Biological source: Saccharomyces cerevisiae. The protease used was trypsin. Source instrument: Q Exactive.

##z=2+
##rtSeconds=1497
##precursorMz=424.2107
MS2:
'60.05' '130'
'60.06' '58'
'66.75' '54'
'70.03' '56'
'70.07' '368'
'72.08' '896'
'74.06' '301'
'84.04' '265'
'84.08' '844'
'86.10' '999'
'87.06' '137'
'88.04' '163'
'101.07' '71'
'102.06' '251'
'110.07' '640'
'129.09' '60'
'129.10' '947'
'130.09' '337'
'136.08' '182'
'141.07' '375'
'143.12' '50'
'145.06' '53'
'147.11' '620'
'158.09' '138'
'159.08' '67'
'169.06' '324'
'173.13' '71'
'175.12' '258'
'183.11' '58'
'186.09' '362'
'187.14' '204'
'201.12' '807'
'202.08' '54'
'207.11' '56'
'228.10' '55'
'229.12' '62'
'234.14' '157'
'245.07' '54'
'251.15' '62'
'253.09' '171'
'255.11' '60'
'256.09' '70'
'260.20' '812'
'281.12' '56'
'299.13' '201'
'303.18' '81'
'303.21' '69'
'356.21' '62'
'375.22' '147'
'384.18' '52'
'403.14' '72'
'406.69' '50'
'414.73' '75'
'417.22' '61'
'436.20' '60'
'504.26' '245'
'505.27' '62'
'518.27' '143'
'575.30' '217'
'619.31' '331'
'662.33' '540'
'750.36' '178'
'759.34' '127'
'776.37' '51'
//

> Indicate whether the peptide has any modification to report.
The answer is no.

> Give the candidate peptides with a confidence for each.
ANSAEDLK
Confidence: 99%

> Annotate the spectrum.
- 60.05: S immonium
- 84.04: E-H2O immonium
- 84.08: K-NH3 immonium
- 86.10: L/I immonium
- 87.06: N immonium
- 88.04: D immonium
- 102.06: E immonium
- 129.10: y(1)-H2O
- 130.09: y(1)-NH3
- 147.11: y(1)
- 158.09: a(2)
- 169.06: b(2)-NH3
- 186.09: b(2)
- 255.11: b(3)-H2O
- 256.09: b(3)-NH3
- 260.20: y(2)
- 375.22: y(3)
- 403.14: int(SAED)
- 504.26: y(4)
- 575.30: y(5)
- 662.33: y(6)
- 759.34: y(7)-NH3
- 776.37: y(7)

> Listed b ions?
b2.

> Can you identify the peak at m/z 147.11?
The ion at m/z 147.11 is y(1), corresponding to the last residue (K), charge 1+.